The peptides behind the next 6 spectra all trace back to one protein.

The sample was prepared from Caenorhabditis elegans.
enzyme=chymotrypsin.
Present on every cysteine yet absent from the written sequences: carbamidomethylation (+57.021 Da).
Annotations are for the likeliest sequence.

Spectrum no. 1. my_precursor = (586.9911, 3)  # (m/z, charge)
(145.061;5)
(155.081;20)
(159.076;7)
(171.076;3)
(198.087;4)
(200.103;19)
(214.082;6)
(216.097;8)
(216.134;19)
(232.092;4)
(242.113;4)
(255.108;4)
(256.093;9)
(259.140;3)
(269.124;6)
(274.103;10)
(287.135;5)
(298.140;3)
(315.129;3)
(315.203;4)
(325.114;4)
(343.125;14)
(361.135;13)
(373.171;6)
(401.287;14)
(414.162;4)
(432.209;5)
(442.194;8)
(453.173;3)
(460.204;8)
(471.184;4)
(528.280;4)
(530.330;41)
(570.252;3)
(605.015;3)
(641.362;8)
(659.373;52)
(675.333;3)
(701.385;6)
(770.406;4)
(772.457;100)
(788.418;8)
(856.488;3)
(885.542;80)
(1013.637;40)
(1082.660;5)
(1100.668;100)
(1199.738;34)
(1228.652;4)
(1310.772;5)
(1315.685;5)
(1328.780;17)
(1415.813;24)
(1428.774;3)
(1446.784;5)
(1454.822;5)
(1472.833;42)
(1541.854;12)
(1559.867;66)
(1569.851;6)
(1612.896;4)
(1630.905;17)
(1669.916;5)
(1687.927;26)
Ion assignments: 401.287 y(3) +RIL, 530.330 y(4) +E, 659.373 y(5) +E, 772.457 y(6) +L, 885.542 y(7) +I, 1013.637 y(8) +K, 1100.668 y(9) +S, 1199.738 y(10) +V, 1328.780 y(11) +E, 1415.813 y(12) +S, 1472.833 y(13) +G, 1559.867 y(14) +S, 1630.905 y(15) +A, 1687.927 y(16) +G, 200.103 b(3) +AGA, 287.135 b(4) +S, 641.362 y(5)-H2O, 1082.660 y(9)-H2O, 1310.772 y(11)-H2O, 1454.822 y(13)-H2O, 1541.854 y(14)-H2O, 1612.896 y(15)-H2O, 1669.916 y(16)-H2O, 269.124 b(4)-H2O, 259.140 a(4), 145.061 internal SG, 159.076 internal AS, 198.087 internal GAS-H2O, 214.082 internal SGS-H2O, 216.097 internal GAS, 216.134 internal SK, 232.092 internal SGS, 256.093 internal GSE-H2O, 274.103 internal GSE, 315.203 internal VSK, 361.135 internal SGSE, 373.171 internal GSEV, 528.280 internal LEER
Call: AGASGSEVSKILEERIL, probability 99%

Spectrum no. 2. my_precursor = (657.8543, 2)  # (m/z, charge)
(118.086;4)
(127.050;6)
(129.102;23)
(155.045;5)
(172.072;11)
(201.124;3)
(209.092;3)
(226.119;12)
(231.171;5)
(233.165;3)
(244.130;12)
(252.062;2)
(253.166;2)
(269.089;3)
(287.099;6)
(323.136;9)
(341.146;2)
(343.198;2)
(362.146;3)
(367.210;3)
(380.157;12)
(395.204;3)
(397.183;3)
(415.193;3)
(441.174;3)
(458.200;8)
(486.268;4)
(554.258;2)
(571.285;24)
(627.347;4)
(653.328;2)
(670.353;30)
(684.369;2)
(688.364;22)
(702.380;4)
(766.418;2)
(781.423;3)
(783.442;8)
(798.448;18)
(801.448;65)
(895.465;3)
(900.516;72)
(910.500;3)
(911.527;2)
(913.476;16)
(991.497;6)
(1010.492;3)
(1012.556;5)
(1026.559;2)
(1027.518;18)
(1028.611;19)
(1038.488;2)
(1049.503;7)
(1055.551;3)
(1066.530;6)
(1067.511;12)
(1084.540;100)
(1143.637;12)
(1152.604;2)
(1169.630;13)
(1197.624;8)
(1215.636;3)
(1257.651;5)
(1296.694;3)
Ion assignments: 118.086 y(1) +V, 231.171 y(2) +I, 688.364 y(6), 801.448 y(7) +I, 900.516 y(8) +V, 1028.611 y(9) +K, 1143.637 y(10) +D, 172.072 b(2) +GN, 287.099 b(3) +D, 415.193 b(4) +K, 627.347 b(6) +VI, 783.442 b(7) +R, 1084.540 b(10) +EGD, 1197.624 b(11) +I, 670.353 y(6)-H2O, 155.045 b(2)-NH3, 269.089 b(3)-H2O, 397.183 b(4)-H2O, 766.418 b(7)-NH3, 895.465 b(8)-NH3, 1066.530 b(10)-H2O, 1067.511 b(10)-NH3, 1169.630 a(11), 244.130 internal DK, 343.198 internal DKV, 458.200 internal REGD
Call: GNDKVIREGDIV, probability 99%

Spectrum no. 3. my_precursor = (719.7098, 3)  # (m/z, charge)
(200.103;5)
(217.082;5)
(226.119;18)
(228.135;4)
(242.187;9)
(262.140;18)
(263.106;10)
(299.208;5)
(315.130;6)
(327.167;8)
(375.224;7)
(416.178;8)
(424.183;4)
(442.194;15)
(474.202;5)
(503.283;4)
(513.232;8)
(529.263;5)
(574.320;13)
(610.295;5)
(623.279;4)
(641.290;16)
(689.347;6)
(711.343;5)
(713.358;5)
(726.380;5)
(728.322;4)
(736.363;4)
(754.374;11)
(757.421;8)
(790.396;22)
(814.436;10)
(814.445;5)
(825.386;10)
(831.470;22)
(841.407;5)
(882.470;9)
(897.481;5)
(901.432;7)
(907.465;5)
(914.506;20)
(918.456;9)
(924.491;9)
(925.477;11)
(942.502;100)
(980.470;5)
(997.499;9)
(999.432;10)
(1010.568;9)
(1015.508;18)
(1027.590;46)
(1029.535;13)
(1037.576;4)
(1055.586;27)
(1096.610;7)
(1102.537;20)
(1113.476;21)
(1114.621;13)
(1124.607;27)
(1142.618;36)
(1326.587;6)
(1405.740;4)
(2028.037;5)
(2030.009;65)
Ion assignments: 262.140 y(2) +KD, 375.224 y(3) +L, 503.283 y(4) +Q, 574.320 y(5) +A, 689.347 y(6) +D, 790.396 y(7) +T, 918.456 y(8) +Q, 1015.508 y(9) +P, 1102.537 y(10) +S, 757.421 b(6), 814.445 b(7) +G, 942.502 b(8) +Q, 1055.586 b(9) +I, 1142.618 b(10) +S, 901.432 y(8)-NH3, 997.499 y(9)-H2O, 924.491 b(8)-H2O, 925.477 b(8)-NH3, 1037.576 b(9)-H2O, 1124.607 b(10)-H2O, 726.380 b(13)-NH3++, 914.506 a(8), 1027.590 a(9), 1114.621 a(10), 200.103 internal AQ, 217.082 internal TD, 226.119 internal PQ, 242.187 internal LK, 315.130 internal EGQ, 327.167 internal PQT, 416.178 internal QTDA, 442.194 internal PQTD, 513.232 internal PQTDA, 641.290 internal PQTDAQ
Call: KTIREEGQISPQTDAQLKD, probability 99%

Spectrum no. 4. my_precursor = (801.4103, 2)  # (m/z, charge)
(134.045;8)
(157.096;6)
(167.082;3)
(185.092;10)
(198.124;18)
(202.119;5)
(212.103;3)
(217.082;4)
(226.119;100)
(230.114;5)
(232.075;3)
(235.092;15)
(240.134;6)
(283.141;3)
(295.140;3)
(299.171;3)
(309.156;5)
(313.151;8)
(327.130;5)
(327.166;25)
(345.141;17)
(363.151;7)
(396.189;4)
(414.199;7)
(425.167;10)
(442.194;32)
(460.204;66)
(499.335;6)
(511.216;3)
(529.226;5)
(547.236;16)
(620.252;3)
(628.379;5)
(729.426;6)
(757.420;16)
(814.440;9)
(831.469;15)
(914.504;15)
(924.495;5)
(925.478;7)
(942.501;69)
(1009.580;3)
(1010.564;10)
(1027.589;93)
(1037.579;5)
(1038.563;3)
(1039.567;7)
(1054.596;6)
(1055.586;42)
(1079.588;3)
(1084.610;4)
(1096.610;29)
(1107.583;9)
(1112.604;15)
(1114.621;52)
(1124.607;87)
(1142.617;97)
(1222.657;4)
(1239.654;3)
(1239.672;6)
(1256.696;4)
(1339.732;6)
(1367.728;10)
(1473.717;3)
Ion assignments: 134.045 y(1) +D, 235.092 y(2) +T, 363.151 y(3) +Q, 460.204 y(4) +P, 547.236 y(5) +S, 1473.717 y(13), 499.335 b(4), 628.379 b(5) +E, 757.420 b(6) +E, 814.440 b(7) +G, 942.501 b(8) +Q, 1055.586 b(9) +I, 1142.617 b(10) +S, 1239.672 b(11) +P, 1367.728 b(12) +Q, 217.082 y(2)-H2O, 345.141 y(3)-H2O, 442.194 y(4)-H2O, 529.226 y(5)-H2O, 924.495 b(8)-H2O, 925.478 b(8)-NH3, 1037.579 b(9)-H2O, 1038.563 b(9)-NH3, 1124.607 b(10)-H2O, 729.426 a(6), 914.504 a(8), 1027.589 a(9), 1114.621 a(10), 1339.732 a(12), 157.096 internal SP-CO, 167.082 internal SP-H2O, 185.092 internal SP, 198.124 internal PQ-CO, 202.119 internal QT-CO, 212.103 internal QT-H2O, 226.119 internal PQ, 230.114 internal QT, 295.140 internal SPQ-H2O, 299.171 internal GQI, 309.156 internal PQT-H2O, 313.151 internal SPQ, 327.166 internal PQT, 414.199 internal SPQT
Call: KTIREEGQISPQTD, probability 99%

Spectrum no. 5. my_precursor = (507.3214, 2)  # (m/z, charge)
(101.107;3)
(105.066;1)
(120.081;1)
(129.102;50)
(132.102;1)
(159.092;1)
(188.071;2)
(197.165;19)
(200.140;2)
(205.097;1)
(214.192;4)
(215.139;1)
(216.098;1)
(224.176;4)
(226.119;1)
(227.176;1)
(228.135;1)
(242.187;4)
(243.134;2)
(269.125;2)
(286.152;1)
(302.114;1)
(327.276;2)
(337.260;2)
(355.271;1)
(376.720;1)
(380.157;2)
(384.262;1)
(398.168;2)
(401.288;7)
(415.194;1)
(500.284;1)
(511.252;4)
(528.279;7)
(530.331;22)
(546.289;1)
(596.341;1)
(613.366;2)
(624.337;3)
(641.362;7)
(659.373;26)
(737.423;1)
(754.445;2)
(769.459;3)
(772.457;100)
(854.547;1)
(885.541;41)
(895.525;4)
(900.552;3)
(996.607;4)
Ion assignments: 132.102 y(1) +L, 401.288 y(3) +RI, 530.331 y(4) +E, 659.373 y(5) +E, 772.457 y(6) +L, 885.541 y(7) +I, 242.187 b(2) +KI, 355.271 b(3) +L, 769.459 b(6) +EER, 227.176 y(2)-H2O, 384.262 y(3)-NH3, 641.362 y(5)-H2O, 754.445 y(6)-H2O, 224.176 b(2)-H2O, 337.260 b(3)-H2O, 376.720 b(6)-NH3++, 101.107 a(1), 214.192 a(2), 327.276 a(3), 215.139 internal LE-CO, 243.134 internal LE, 286.152 internal ER, 415.194 internal EER, 528.279 internal LEER
Call: KILEERIL, probability 99%

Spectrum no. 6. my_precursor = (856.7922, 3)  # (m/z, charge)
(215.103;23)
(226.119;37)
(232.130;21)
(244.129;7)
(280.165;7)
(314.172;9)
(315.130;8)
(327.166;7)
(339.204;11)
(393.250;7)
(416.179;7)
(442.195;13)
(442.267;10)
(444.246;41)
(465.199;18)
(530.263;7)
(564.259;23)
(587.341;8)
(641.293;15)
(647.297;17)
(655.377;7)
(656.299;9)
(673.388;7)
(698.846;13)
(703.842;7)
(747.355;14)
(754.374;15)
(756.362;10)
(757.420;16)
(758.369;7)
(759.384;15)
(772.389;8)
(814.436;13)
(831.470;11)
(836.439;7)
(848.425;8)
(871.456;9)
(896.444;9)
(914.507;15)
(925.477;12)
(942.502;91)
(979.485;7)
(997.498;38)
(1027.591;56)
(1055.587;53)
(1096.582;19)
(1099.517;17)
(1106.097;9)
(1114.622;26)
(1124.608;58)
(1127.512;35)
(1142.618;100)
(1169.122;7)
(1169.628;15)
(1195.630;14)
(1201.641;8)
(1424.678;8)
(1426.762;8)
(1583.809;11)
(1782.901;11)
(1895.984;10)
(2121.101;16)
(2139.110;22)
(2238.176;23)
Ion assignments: 232.130 y(2) +VN, 673.388 y(6), 1201.641 y(11), 1426.762 y(13) +PQ, 757.420 b(6), 814.436 b(7) +G, 942.502 b(8) +Q, 1055.587 b(9) +I, 1142.618 b(10) +S, 1583.809 b(14), 1782.901 b(16) +AQ, 1895.984 b(17) +L, 2139.110 b(19) +KD, 2238.176 b(20) +V, 1169.122 b(21)++ +V, 215.103 y(2)-NH3, 314.172 y(3)-NH3, 655.377 y(6)-H2O, 925.477 b(8)-NH3, 1124.608 b(10)-H2O, 2121.101 b(19)-H2O, 914.507 a(8), 1027.591 a(9), 1114.622 a(10), 226.119 internal PQ, 244.129 internal KD, 315.130 internal EGQ, 327.166 internal PQT, 416.179 internal QTDA, 442.195 internal PQTD, 442.267 internal KDVV, 641.293 internal PQTDAQ, 1169.628 b(21)++ 13C
Call: KTIREEGQISPQTDAQLKDVVVN, probability 99%

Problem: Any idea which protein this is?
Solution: ATP synthase subunit alpha, mitochondrial (atp-1, Q9XXK1).

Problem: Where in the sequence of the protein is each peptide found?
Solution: AGASGSEVSKILEERIL (29-45), KILEERIL (38-45), GNDKVIREGDIV (105-116), KTIREEGQISPQTD (509-522), KTIREEGQISPQTDAQLKD (509-527), KTIREEGQISPQTDAQLKDVVVN (509-531).

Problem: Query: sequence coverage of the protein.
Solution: They cover 10% of the protein, 52 of its 538 residues.